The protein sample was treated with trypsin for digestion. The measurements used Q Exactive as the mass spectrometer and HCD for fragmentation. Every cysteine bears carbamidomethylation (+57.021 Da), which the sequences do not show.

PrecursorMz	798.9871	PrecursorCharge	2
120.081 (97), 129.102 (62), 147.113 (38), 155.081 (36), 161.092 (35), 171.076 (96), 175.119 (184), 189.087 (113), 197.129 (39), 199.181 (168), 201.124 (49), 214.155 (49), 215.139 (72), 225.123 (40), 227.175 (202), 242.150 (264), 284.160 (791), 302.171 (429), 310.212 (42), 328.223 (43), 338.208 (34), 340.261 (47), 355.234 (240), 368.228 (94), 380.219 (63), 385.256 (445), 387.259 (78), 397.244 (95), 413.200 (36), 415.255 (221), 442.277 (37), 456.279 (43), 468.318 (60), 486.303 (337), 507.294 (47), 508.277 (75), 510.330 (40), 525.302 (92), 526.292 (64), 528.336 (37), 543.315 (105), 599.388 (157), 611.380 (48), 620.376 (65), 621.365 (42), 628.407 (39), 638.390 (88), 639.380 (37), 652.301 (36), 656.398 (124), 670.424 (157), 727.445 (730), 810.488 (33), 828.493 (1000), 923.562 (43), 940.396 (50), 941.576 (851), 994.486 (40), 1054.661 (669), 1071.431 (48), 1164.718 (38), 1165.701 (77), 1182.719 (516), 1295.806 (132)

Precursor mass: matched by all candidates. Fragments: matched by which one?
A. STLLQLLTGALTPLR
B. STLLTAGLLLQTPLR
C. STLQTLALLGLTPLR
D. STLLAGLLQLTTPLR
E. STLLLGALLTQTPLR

The answer is A.

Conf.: 99%
Peak labels: 828.493 -> y8, 941.576 -> y9, 284.160 -> b3-H2O, 727.445 -> y7, 1054.661 -> y10, 1182.719 -> y11, 385.256 -> y3, 302.171 -> b3, 486.303 -> y4, 242.150 -> internal LQ, 355.234 -> internal LLQ, 415.255 -> b4, 227.175 -> internal LL, 175.119 -> y1, 199.181 -> internal LL-CO, 599.388 -> y5, 670.424 -> y6, 1295.806 -> y12, 656.398 -> b6, 189.087 -> b2, 543.315 -> b5, 171.076 -> b2-H2O, 397.244 -> b4-H2O, 368.228 -> y3-NH3, 525.302 -> b5-H2O, 638.390 -> b6-H2O, 387.259 -> a4, 1165.701 -> y11-NH3, 215.139 -> internal TL, 526.292 -> b5-NH3, 468.318 -> internal LLQL, 214.155 -> internal LQ-CO, 328.223 -> internal TLL, 923.562 -> y9-H2O, 456.279 -> internal TLLQ, 310.212 -> internal TLL-H2O, 628.407 -> a6, 197.129 -> internal TL-H2O, 1164.718 -> y11-H2O, 161.092 -> a2, 810.488 -> y8-H2O